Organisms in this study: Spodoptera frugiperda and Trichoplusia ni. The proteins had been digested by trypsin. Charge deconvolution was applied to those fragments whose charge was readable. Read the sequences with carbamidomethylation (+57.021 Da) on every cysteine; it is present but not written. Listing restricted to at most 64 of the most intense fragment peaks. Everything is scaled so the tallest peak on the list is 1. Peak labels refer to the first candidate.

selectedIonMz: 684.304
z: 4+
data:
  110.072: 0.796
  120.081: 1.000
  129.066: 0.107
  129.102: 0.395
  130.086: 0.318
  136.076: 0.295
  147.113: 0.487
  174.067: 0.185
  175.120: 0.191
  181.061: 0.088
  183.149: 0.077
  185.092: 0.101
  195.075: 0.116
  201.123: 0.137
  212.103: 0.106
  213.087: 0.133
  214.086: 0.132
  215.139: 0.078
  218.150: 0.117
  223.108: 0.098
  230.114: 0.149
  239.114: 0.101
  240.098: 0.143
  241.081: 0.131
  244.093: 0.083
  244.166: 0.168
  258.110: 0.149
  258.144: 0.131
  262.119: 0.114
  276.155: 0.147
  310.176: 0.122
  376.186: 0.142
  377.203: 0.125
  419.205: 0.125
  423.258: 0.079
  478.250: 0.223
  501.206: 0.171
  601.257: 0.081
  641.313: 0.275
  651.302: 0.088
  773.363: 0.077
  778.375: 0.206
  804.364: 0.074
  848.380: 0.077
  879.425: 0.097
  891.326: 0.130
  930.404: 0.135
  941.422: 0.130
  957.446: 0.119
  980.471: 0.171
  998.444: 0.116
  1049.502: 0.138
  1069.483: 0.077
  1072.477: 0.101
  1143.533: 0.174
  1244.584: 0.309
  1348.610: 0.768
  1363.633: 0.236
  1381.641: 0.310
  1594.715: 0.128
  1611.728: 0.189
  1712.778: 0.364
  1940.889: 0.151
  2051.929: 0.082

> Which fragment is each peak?
147.113,y1 +K
276.155,y2 +E
377.203,y3 +T
478.250,y4 +T
641.313,y5 +Y
778.375,y6 +H
879.425,y7 +T
980.471,y8 +T
1143.533,y9 +Y
1244.584,y10 +T
1381.641,y11 +H
1611.728,y13 +TE
1712.778,y14 +T
1940.889,y16 +DL
258.110,b2 +QE
129.102,y1-H2O
130.086,y1-NH3
258.144,y2-H2O
1363.633,y11-H2O
1594.715,y13-NH3
848.380,y14-NH3 2+
2051.929,y17-NH3
240.098,b2-H2O
241.081,b2-NH3
501.206,b4-H2O
891.326,b7-H2O
230.114,a2
215.139,internal LT
239.114,internal HT
244.093,internal QD
262.119,internal FN
110.072,imm. H
120.081,imm. F
136.076,imm. Y

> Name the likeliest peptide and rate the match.
  QEFNM(+15.99)QDLTTEHTYTTHYTTEK, firm